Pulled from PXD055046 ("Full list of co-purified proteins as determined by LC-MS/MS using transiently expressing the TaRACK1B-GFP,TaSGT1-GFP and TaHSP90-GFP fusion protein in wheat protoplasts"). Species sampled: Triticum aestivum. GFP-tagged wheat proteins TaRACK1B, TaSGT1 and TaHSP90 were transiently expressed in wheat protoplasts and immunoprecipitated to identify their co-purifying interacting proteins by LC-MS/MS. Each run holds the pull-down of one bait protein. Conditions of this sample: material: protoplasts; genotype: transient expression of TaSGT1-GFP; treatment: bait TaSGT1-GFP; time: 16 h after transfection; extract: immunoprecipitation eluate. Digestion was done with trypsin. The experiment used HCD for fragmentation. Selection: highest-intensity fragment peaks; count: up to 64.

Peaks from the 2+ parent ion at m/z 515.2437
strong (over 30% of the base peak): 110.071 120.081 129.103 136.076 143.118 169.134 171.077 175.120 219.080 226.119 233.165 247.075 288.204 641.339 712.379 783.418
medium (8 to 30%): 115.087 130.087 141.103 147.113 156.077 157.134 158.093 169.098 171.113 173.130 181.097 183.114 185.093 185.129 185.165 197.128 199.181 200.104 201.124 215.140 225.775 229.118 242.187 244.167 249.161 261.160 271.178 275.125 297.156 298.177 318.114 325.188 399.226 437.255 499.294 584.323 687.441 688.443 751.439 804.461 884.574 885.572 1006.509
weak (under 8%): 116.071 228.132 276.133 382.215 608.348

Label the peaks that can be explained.
120.081,imm F
136.076,imm Y
158.093,y1-NH3
175.120,y1
200.104,int AAG
219.080,a2
247.075,b2
276.133,int AGF
318.114,b3
437.255,y3
584.323,y4
641.339,y5
712.379,y6
783.418,y7

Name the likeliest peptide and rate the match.
DMAAGFYVR 0.99

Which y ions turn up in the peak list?
y1, y3, y4, y5, y6 and y7.

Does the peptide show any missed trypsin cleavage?
No missed cleavages.

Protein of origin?
3-hydroxyisobutyrate dehydrogenase-like 1, mitochondrial (CFC21_036041, A0A9R1F7T2), residues 271 to 279; it is shared, with other genes numbering 2.